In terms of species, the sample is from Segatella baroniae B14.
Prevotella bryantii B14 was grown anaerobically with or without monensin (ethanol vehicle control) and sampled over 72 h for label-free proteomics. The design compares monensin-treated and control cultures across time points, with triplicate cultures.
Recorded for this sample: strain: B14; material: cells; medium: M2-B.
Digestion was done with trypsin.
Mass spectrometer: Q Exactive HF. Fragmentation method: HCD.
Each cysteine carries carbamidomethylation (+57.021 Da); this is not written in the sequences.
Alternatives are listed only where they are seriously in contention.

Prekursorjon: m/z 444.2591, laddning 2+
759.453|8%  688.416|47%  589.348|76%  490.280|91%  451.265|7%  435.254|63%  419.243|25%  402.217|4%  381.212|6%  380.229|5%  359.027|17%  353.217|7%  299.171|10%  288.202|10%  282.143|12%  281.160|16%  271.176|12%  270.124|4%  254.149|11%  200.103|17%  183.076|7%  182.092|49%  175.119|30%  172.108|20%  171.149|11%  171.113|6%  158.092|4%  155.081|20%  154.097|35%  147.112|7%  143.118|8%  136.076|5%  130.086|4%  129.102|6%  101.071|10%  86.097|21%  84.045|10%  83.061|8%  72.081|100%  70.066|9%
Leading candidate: QAVVAMLR
Estimated probability: 0.99
Modified residues: none | Chemical formula: C38H70N12O10S | Precursor mass error: -2.5 ppm | Backbone bonds with an ion: 7 of 7 | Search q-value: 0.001 | Taxon: Segatella baroniae | Order not shown by the fragments: none
Identified fragments: {"imm. V": 72.08, "y4": 490.28, "y5": 589.35, "precursor-H2O²⁺": 435.25, "b2-H2O": 182.09, "y6": 688.42, "y1": 175.12, "y3": 419.24, "imm. L/I": 86.10, "a2": 172.11, "b2": 200.10, "b3-H2O": 281.16, "b3-NH3": 282.14, "a3": 271.18, "imm. Q-NH3": 84.05, "b3": 299.17, "a1": 101.07, "y2": 288.20, "internal AV-CO": 143.12, "y7": 759.45, "b2-NH3": 183.08, "b5-H2O": 451.27, "internal AV": 171.11, "b4-NH3": 381.21, "y7²⁺": 380.23, "y3-NH3": 402.22, "y1-NH3": 158.09}